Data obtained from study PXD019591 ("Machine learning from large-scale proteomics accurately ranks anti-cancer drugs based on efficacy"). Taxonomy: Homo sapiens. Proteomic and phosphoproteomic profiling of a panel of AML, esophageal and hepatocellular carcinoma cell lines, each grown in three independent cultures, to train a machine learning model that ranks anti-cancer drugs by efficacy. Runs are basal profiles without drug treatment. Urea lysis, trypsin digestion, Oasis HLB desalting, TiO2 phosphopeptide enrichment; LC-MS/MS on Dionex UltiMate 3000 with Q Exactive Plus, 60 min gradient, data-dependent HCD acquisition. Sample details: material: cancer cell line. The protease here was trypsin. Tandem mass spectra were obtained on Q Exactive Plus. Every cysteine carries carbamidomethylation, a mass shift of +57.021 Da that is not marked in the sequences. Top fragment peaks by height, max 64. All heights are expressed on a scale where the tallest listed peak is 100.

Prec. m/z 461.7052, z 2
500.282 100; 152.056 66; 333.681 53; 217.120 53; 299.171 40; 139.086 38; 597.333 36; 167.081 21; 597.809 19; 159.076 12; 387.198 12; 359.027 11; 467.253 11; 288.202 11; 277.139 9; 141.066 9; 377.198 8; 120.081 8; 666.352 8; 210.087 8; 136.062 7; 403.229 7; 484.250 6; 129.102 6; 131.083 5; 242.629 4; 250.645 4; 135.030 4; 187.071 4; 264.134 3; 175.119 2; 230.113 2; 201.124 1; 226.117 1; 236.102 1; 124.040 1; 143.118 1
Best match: ASS[+79.9663]PPDRI (0.99)
Modifications: phosphorylation on S3; Formula: C35H60N11O16P; Monoisotopic mass: 921.3957 Da; Cleavages seen: 5 of 7; Source protein: Arginine and glutamate-rich protein 1 (ARGLU1, Q9NWB6); Species: Homo sapiens; Cleavage: one end was not made by the enzyme; Residues the ladder does not order: A1-S2, R7-I8
What each peak is: 131.083 -> a2, 141.066 -> b2-H2O, 159.076 -> b2, 250.645 -> y4++, 288.202 -> y2, 299.171 -> y5++, 333.681 -> y6-H3PO4++, 377.198 -> y7-H3PO4++, 403.229 -> y3, 500.282 -> y4, 597.333 -> y5, 666.352 -> y6-H3PO4